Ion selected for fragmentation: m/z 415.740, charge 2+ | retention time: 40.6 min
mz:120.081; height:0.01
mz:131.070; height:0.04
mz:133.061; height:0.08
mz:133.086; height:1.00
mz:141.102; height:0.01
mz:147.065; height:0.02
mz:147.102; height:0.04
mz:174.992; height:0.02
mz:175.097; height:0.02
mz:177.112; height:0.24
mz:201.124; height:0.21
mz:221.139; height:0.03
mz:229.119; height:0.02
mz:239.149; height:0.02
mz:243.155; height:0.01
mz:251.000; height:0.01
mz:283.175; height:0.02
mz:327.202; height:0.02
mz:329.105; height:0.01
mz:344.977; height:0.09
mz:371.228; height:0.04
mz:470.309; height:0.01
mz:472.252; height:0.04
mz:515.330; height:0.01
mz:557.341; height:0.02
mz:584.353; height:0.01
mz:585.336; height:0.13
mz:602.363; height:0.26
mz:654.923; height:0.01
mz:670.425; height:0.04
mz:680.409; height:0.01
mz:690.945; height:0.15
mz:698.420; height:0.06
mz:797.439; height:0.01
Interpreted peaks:
133.061: y1
515.330: y4
602.363: y5
229.119: b2
472.252: b4
585.336: b5
698.420: b6
584.353: y5-H2O
680.409: b6-H2O
201.124: a2
557.341: a5
670.425: a6
470.309: internal LSRI
Peptide call: DLSRILN [very high, 99%]
Modified residues: none; Formula: C35H63N11O12; Explained intensity: 34%; Bond coverage: 5 of 6; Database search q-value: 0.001; Cleavage: one end was not made by the enzyme; Order not shown by the fragments: D1-L2

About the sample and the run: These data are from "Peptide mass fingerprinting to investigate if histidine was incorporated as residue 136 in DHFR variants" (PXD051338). Source organism: Escherichia coli. Sample conditions: material: SDS-PAGE gel band of in vitro translated DHFR (PURE system); extract: in-gel Asp-N digest. Digestion of the proteins employed Asp-N. Recorded on Orbitrap Exploris 480.